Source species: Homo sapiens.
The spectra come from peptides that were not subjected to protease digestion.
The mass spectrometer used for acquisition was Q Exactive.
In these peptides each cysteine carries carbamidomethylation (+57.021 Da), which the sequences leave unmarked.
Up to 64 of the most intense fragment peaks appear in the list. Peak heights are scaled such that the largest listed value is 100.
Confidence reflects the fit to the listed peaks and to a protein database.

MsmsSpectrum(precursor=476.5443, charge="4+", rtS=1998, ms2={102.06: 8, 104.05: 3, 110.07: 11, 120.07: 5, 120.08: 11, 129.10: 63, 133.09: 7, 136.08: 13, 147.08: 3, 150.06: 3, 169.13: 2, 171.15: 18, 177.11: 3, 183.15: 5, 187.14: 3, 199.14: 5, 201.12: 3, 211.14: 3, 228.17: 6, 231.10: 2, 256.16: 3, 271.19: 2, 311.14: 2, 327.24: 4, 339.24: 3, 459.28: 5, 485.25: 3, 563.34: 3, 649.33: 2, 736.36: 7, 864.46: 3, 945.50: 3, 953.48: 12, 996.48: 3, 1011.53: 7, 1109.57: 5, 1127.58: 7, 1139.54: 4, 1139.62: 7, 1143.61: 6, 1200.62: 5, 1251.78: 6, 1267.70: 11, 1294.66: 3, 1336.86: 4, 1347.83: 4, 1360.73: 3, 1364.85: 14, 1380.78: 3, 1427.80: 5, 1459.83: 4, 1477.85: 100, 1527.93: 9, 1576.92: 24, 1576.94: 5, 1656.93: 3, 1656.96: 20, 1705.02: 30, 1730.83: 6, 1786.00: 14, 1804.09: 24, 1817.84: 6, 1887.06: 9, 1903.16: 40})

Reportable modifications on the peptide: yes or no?
Negative.

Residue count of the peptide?
The peptide is 16 residues long.

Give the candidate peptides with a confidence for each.
- VVKVPLKKFKSIRETM (0.99)

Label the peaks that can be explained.
102.06 Imm-E, 104.05 Imm-M, 120.08 Imm-F, 150.06 y1, 171.15 a2, 183.15 PL-CO internal, 199.14 b2, 201.12 SI internal, 211.14 PL internal, 228.17 VK internal, 231.10 ET internal, 327.24 b3, 339.24 PLK internal, 649.33 y5, 736.36 y6, 864.46 y7, 1011.53 y8, 1139.62 y9, 1459.83 y12-H2O, 1477.85 y12, 1576.92 y13, 1705.02 y14, 1804.09 y15, 1903.16 prec

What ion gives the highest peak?
The peak at m/z 1477.85 comes from y12, that is, the last 12 residues (PLKKFKSIRETM), charge 1+.

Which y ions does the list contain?
y1, y5, y6, y7, y8, y9, y12, y13, y14 and y15.